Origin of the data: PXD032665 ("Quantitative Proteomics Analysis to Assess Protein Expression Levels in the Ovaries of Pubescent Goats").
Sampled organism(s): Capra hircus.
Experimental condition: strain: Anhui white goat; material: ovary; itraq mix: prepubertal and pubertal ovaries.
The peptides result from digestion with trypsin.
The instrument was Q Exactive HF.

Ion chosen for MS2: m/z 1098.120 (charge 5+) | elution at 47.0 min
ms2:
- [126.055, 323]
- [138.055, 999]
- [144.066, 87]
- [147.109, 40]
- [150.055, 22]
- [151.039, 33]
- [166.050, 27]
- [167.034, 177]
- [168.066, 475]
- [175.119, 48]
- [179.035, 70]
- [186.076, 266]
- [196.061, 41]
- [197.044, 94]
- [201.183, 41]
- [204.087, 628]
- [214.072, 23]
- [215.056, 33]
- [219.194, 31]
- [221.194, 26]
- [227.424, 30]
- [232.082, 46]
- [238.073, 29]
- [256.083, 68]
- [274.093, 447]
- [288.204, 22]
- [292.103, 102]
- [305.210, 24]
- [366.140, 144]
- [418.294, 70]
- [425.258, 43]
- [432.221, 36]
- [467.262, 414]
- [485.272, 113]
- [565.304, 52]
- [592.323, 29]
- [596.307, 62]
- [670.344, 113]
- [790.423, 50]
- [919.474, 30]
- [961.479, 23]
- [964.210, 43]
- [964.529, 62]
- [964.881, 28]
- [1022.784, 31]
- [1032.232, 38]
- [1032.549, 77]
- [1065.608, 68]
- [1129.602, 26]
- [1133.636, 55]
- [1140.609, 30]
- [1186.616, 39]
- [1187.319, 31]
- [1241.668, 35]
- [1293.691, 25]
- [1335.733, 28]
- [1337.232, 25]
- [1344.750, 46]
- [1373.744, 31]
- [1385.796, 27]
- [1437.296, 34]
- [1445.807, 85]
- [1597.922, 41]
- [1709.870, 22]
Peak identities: -
Candidate: unassigned
Measured neutral mass: 5485.564 Da